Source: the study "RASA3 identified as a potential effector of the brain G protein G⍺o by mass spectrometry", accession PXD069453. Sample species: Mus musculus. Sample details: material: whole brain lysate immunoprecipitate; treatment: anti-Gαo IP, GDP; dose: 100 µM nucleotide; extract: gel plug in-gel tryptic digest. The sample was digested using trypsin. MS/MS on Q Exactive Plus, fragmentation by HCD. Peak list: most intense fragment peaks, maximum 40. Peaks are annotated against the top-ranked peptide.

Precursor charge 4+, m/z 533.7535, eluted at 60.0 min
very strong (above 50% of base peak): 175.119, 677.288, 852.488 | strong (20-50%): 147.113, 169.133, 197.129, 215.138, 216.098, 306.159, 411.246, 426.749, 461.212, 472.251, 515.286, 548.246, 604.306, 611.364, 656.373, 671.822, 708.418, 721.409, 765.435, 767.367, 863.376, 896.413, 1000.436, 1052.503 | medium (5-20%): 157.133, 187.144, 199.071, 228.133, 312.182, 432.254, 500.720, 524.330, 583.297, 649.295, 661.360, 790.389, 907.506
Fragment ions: 147.113 [y1], 432.254 [y3], 661.360 [y5], 671.822 [y11++], 461.212 [b3], 548.246 [b4], 677.288 [b5], 649.295 [a5]
Top candidate: [Acetyl]-RFDSELSQAHEETQREK (possible, 40%)
Observed mass: 2130.985 Da